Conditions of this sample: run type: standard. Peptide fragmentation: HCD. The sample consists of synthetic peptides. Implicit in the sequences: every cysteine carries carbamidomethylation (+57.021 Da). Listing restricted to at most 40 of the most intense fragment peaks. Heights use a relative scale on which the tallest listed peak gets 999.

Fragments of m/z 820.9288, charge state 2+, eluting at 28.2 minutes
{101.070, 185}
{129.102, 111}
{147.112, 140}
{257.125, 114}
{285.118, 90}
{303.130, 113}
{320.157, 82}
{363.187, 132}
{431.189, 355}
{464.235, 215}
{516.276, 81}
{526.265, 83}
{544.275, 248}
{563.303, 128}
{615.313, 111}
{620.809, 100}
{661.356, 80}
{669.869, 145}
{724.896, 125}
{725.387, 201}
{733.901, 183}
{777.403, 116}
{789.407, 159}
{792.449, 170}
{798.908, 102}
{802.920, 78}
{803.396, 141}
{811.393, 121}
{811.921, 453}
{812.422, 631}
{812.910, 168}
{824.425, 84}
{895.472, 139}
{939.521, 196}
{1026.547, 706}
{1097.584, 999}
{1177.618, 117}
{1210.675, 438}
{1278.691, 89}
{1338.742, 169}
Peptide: SSQQLASFTKVTSEK
Posterior probability: 99%
Modifications: none | Backbone bonds with an ion: 12 of 14 | Measured neutral mass: 1639.843 Da
Fragment ions: 101.07 = imm(Q) | 129.10 = y1-H2O | 147.11 = y1 | 257.13 = QQ internal | 285.12 = b3-H2O | 303.13 = b3 | 363.19 = y3 | 431.19 = b4 | 464.24 = y4 | 516.28 = a5 | 526.27 = b5-H2O | 544.28 = b5 | 563.30 = y5 | 615.31 = b6 | 661.36 = y12-NH3²⁺ | 669.87 = y12²⁺ | 724.90 = y13-H2O²⁺ | 725.39 = y13-NH3²⁺ | 733.90 = y13²⁺ | 777.40 = y14²⁺ | 792.45 = y7 | 811.92 = p-H2O²⁺ | 812.42 = p-NH3²⁺ | 939.52 = y8 | 1026.55 = y9 | 1097.58 = y10 | 1177.62 = b11 | 1210.68 = y11 | 1278.69 = b12 | 1338.74 = y12